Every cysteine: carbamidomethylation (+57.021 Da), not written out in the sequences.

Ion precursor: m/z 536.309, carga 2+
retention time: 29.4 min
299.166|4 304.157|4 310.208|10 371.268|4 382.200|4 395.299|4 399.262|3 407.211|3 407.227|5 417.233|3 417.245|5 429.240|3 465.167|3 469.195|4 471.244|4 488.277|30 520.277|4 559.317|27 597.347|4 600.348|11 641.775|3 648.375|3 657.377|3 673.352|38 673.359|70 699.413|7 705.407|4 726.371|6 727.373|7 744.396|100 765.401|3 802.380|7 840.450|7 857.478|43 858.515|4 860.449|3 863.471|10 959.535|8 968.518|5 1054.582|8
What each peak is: 304.16: y2, 310.21: b3-H2O, 399.26: b4, 417.25: y3, 429.24: y8²⁺, 488.28: y4, 559.32: y5, 673.36: y6, 726.37: y7-H2O, 727.37: y7-NH3, 744.40: y7, 840.45: y8-NH3, 857.48: y8
Matches:
1. LTIANAALRE, probability 0.99
Elemental formula: C46H82N14O15
Cleavages seen: 7 of 9
Specificity: one end was not made by the enzyme
Order taken from the database: L1-T2, R9-E10

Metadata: Species of origin: Caulobacter vibrioides NA1000. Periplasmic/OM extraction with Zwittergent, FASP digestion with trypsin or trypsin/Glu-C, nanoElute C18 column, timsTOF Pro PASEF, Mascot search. Sample conditions: strain: NA1000; medium: PYE. Proteolysis was carried out with trypsin. Tandem mass spectra were obtained on timsTOF Pro.